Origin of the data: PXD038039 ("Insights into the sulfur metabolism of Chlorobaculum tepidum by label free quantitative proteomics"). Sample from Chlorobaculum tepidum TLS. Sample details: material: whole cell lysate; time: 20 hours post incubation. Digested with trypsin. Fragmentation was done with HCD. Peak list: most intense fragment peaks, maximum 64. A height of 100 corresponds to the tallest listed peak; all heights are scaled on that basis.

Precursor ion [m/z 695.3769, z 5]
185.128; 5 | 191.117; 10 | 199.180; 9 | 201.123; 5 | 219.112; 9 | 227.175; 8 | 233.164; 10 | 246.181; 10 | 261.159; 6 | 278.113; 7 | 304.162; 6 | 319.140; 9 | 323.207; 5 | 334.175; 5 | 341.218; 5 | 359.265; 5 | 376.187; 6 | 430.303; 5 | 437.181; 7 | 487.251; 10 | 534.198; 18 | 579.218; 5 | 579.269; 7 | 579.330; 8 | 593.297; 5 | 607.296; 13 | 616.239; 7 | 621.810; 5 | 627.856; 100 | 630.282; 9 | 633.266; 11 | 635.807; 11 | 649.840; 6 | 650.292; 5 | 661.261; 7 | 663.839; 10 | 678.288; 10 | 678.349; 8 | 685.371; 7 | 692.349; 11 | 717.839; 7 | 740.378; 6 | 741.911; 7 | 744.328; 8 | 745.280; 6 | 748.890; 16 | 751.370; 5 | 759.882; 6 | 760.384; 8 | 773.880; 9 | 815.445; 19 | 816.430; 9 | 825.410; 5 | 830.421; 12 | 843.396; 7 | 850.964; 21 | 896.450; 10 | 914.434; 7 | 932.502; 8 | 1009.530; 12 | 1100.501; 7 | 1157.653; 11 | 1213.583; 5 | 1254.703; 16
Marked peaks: 246.181 (y2), 359.265 (y3), 430.303 (y4), 932.502 (y9), 1157.653 (y11), 579.330 (y11++), 1254.703 (y12), 627.856 (y12++), 685.371 (y13++), 741.911 (y14++), 815.445 (y15++), 850.964 (y16++), 616.239 (b5), 745.280 (b6), 1100.501 (b9), 1213.583 (b10), 607.296 (b10++), 663.839 (b11++), 748.890 (b13++), 830.421 (b14++), 740.378 (b19+++), 185.128 (internal IA), 191.117 (internal AF-CO), 199.180 (internal LI-CO), 219.112 (internal AF), 227.175 (internal LI), 233.164 (internal FL-CO), 261.159 (internal FL), 323.207 (internal PPK), 334.175 (internal LGY), 341.218 (internal NLI), 376.187 (internal FLD)
Putative IDs:
1. FTHDDEKNLILLGYIAFLDPPKDSTAQALVK (confidence 90%)
Elemental formula: C160H250N38O48
Share of listed intensity explained: 60%
Bond coverage: 17 of 30
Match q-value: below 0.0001
Protein: Magnesium-transporting ATPase, P-type 1 (mgt, Q8KEQ5)
Protein's organism: Chlorobaculum tepidum
Observed mass: 3471.848 Da
Order not shown by the fragments: F1-D5, K7-L9, L12-G13, P21-K22, D23-Q27, V30-K31